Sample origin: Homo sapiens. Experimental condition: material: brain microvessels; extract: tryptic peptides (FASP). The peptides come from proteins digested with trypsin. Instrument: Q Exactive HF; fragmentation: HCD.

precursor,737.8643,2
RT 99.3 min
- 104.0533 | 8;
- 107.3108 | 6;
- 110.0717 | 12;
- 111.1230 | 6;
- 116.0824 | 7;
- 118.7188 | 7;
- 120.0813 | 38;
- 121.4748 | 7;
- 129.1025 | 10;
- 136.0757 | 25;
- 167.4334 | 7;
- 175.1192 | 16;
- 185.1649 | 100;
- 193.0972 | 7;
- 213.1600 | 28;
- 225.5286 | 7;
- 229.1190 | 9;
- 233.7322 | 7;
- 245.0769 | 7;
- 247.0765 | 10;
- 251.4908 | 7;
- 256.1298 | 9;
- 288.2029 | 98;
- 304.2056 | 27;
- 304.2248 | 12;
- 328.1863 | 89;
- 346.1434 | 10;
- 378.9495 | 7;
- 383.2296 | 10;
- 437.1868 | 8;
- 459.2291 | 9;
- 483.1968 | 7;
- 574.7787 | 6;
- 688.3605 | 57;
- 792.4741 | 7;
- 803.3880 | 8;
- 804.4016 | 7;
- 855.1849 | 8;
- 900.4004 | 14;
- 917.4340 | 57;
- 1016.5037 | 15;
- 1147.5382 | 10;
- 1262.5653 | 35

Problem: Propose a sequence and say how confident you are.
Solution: LVDMVNDGVEDLR
Posterior probability: 99%

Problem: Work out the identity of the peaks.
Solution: y(1) at 175.1192, y(2) at 288.2029, y(6) at 688.3605, y(7) at 803.3880, y(8) at 917.4340, y(9) at 1016.5037, y(10) at 1147.5382, y(11) at 1262.5653, b(2) at 213.1600, b(3) at 328.1863, b(4) at 459.2291, y(8)-17 at 900.4004, a(2) at 185.1649, VE internal at 229.1190, ED internal at 245.0769, DM internal at 247.0765, VDM internal at 346.1434, imm M at 104.0533

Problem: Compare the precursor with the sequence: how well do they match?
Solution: The m/z should be 737.8639 in theory, so the error is +0.5 ppm.

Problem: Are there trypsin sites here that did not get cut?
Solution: Missed sites: 0.

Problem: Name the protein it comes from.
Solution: Glutathione S-transferase P (GSTP1, P09211), residues 89 to 101.